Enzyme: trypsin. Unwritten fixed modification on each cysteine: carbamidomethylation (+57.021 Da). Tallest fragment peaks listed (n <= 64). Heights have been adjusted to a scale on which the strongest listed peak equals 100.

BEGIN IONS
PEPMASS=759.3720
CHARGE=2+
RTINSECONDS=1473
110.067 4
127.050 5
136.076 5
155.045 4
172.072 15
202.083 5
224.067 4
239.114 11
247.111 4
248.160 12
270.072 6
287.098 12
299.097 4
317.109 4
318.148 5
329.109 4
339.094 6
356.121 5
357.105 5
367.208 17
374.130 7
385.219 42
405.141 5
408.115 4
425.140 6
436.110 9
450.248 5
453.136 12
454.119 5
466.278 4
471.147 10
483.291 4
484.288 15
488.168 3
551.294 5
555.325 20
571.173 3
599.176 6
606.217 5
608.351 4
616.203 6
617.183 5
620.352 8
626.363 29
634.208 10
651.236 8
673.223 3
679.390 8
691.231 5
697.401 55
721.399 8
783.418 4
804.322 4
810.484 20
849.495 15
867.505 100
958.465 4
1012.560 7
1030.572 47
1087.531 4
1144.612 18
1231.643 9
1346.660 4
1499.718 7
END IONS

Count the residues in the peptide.
It contains 15 residues.

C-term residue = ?
K, lysine.

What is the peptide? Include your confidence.
GNDSNYGLAAAVHTK
Assignment confidence: very strong, 99%

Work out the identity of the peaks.
immonium Y (136.076), b2-NH3 (155.045), b2 (172.072), int. SN (202.083), int. HT (239.114), y2 (248.160), b3-NH3 (270.072), b3 (287.098), int. NDS-H2O (299.097), int. NDS (317.109), b4-H2O (356.121), b4-NH3 (357.105), y3-H2O (367.208), b4 (374.130), y3 (385.219), y4-H2O (466.278), b5-NH3 (471.147), y4 (484.288), y5 (555.325), y6-H2O (608.351), y6 (626.363), b6-NH3 (634.208), b6 (651.236), y7-H2O (679.390), b7-NH3 (691.231), y7 (697.401), b8-NH3 (804.322), y8 (810.484), y9-H2O (849.495), y9 (867.505), y10-H2O (1012.560), y10 (1030.572), y11 (1144.612), y12 (1231.643), y13 (1346.660)

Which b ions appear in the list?
b2, b3, b4 and b6.

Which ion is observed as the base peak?
That's y9 at m/z 867.505, in other words the last 9 residues (GLAAAVHTK), charge 1+.